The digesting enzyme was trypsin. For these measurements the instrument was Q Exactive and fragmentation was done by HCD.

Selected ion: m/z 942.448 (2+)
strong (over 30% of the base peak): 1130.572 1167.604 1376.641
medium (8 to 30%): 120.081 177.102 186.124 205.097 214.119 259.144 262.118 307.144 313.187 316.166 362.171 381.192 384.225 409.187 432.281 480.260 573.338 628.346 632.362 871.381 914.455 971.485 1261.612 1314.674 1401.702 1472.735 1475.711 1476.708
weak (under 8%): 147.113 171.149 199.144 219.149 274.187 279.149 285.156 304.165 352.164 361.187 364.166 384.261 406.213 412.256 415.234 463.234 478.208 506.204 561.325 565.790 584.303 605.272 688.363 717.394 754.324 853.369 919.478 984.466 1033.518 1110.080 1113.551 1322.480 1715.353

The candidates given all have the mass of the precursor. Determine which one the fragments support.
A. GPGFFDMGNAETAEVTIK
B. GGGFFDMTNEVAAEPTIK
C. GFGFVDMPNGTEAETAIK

Option C: GFGFVDMPNGTEAETAIK. b and y ions with a match: 1 for A, 1 for B and 15 for C.

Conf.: 99%
Ions assigned: y1 = 147.113; y4 = 432.281; y5 = 561.325; y6 = 632.362; y9 = 919.478; y10 = 1033.518; y11 = 1130.572; y11++ = 565.790; y12 = 1261.612; y13 = 1376.641; y14 = 1475.711; b2 = 205.097; b3 = 262.118; b4 = 409.187; b7 = 754.324; y11-NH3 = 1113.551; b6-H2O = 605.272; a2 = 177.102; a4 = 381.192; GFV internal = 304.165; FGF internal = 352.164; FVD internal = 362.171; immonium F = 120.081; y14 iso1 = 1476.708